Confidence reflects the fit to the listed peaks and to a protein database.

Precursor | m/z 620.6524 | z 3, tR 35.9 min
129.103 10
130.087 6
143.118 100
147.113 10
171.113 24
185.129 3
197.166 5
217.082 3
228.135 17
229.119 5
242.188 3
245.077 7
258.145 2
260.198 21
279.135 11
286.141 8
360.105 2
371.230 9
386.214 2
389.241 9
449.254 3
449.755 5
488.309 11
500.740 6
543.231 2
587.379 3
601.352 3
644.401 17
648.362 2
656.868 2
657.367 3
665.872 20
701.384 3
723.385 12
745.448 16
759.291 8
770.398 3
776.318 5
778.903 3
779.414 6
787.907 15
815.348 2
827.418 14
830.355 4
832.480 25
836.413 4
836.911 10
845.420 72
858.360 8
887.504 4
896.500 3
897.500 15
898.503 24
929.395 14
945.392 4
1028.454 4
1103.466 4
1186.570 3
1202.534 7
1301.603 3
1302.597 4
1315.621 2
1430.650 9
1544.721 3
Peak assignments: 147.11 -> y1 +K, 260.20 -> y2 +L, 389.24 -> y3 +E, 488.31 -> y4 +V, 587.38 -> y5 +V, 644.40 -> y6 +G, 745.45 -> y7 +T, 832.48 -> y8 +S, 601.35 -> y11++ +RNV, 665.87 -> y12++ +E, 723.39 -> y13++ +D, 787.91 -> y14++ +E, 845.42 -> y15++ +D, 171.11 -> b2 +GI, 286.14 -> b3 +D, 815.35 -> b7, 929.40 -> b8 +N, 129.10 -> y1-H2O, 130.09 -> y1-NH3, 242.19 -> y2-H2O, 371.23 -> y3-H2O, 656.87 -> y12-H2O++, 778.90 -> y14-H2O++, 836.41 -> y15-H2O++, 836.91 -> y15-NH3++, 143.12 -> a2, 258.15 -> a3, 217.08 -> int. DE-CO, 229.12 -> int. ID, 245.08 -> int. DE, 360.11 -> int. DED, 657.37 -> y12-H2O++ isotope
Matches:
1) GIDEDERNVSTGVVELK (almost certain, 99%)
Monoisotopic mass: 1858.9272 Da; Precursor error: +4.4 ppm; Matched intensity: 70%; Bond coverage: 15 of 16; Source protein: Synaptotagmin-12 (SYT12, Q8IV01); Measured neutral mass: 1858.935 Da; Stretches of unproven order: G1-I2

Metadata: This one is from Homo sapiens. Fragmentation: HCD.